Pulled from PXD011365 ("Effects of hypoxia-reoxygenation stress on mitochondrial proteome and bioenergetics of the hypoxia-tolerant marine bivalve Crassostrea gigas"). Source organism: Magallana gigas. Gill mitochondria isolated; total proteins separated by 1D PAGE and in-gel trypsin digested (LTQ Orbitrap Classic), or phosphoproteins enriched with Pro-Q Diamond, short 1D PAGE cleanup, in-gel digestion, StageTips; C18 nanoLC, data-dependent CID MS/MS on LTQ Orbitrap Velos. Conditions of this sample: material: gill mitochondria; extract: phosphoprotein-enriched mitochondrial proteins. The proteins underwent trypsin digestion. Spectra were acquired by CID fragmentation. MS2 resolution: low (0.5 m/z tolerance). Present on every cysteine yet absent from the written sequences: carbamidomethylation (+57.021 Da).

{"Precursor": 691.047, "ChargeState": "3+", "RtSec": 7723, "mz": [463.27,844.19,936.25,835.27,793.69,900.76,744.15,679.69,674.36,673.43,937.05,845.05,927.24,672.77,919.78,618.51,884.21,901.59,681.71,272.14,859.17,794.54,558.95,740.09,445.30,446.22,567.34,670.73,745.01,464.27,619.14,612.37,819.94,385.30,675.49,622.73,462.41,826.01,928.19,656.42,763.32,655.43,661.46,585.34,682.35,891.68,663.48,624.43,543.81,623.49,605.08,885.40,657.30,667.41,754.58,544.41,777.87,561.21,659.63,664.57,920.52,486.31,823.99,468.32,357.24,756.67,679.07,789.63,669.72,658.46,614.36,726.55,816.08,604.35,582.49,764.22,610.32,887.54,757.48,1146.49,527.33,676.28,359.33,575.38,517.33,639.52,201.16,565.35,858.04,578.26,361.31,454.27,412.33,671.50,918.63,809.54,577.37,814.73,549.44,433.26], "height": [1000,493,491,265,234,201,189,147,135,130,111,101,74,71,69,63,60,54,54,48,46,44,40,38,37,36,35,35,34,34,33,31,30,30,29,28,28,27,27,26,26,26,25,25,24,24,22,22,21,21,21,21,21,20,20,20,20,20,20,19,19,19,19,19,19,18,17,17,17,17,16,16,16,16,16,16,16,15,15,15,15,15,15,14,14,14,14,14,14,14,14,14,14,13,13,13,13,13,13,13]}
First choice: AEALTVELQQAKDELATLK 0.99
Explained intensity: 42%; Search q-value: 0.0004; Stretches of unproven order: A1-E2, L8-Q9, Q10-D13, E14-K19
Ion assignments: 272.14 b3, 385.30 b4, 558.95 y10^2, 567.34 b6-H2O, 585.34 b6, 656.42 y6-H2O, 674.36 y6, 675.49 y6+i, 679.69 y12^2, 744.15 y13^2, 793.69 y14^2, 835.27 y15-H2O^2 or y15-NH3^2, 844.19 y15^2, 900.76 y16^2, 936.25 y17^2